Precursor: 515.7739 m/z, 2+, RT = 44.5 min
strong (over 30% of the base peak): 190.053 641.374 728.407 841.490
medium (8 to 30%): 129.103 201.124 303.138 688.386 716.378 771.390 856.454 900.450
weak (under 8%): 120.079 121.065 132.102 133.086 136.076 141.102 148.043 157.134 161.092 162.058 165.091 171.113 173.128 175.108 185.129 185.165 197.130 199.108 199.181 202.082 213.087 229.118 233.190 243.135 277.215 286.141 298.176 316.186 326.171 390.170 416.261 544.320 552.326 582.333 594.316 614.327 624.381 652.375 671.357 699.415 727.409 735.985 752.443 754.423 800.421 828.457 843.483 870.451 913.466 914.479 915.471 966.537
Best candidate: (ac)-M(ox)LSPQRVAA
Assignment confidence: very strong
Modified residues: acetylation on the N-terminus and oxidation on M1 | Formula: C43H75N13O14S | Monoisotopic mass: 1029.5277 Da | Mass error: +5.4 ppm | Intensity explained: 58% | Bond coverage: 7 of 8 | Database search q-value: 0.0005 | Protein match: Atlastin-3 (ATL3, Q6DD88) | Location: 1-9 | Measured neutral mass: 1029.533 Da
Fragment matches:
161.09 y(2) +AA
416.26 y(4) +RV
544.32 y(5) +Q
641.37 y(6) +P
728.41 y(7) +S
841.49 y(8) +L
190.05 b(1) +(ac)-M(ox)
303.14 b(2) +L
390.17 b(3) +S
771.39 b(6) +PQR
870.45 b(7) +V
326.17 b(3)-CH4SO
162.06 a(1)
171.11 int(VA)
173.13 int(LS-CO)
201.12 int(LS)
298.18 int(LSP)
552.33 int(PQRVA)

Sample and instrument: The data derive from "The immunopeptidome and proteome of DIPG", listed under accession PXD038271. Sample: Homo sapiens. Conditions of this sample: strain: SU-DIPG35; material: cultured cells; health: diffuse intrinsic pontine glioma; medium: tumor stem medium; extract: HLA-A2 peptide pull-down (BB7.2); method: Q Exactive Plus, nanoLC-MS/MS DDA. No protease was added before measurement.